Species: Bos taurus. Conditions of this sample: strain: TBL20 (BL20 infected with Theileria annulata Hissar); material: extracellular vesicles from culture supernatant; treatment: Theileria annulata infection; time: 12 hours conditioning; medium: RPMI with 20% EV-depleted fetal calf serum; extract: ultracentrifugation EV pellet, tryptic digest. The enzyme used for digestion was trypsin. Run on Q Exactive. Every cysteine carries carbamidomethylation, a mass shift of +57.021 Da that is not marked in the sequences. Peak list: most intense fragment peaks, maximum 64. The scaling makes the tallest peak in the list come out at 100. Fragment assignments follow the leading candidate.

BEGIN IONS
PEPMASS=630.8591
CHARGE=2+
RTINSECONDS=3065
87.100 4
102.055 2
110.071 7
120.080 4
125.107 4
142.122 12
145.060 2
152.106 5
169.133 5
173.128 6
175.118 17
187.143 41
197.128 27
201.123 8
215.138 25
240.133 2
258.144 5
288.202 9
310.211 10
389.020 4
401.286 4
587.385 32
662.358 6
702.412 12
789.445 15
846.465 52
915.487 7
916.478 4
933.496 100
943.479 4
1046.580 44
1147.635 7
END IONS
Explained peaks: 175.12 = y1 +R, 288.20 = y2 +L, 401.29 = y3 +I, 587.39 = y5 +SV, 702.41 = y6 +D, 789.45 = y7 +S, 846.47 = y8 +G, 933.50 = y9 +S, 1046.58 = y10 +L, 1147.64 = y11 +T, 215.14 = b2 +LT, 915.49 = y9-H2O, 916.48 = y9-NH3, 197.13 = b2-H2O, 310.21 = b3-H2O, 187.14 = a2, 145.06 = int(SG), 173.13 = int(LS-CO), 201.12 = int(LS), 240.13 = int(LSG-H2O), 258.14 = int(LSG)
Proposed peptide: LTLSGSDSVILR (prob. 99%)
Chemical formula: C54H97N15O19; Calculated monoisotopic mass: 1259.7085 Da; Precursor error: -3.9 ppm; Explained intensity: 88%; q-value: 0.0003; Source protein: Serine incorporator 3 (SERINC3, A4FUZ5); Residues: 363-374; Taxon: Bos taurus; Precursor neutral mass: 1259.704 Da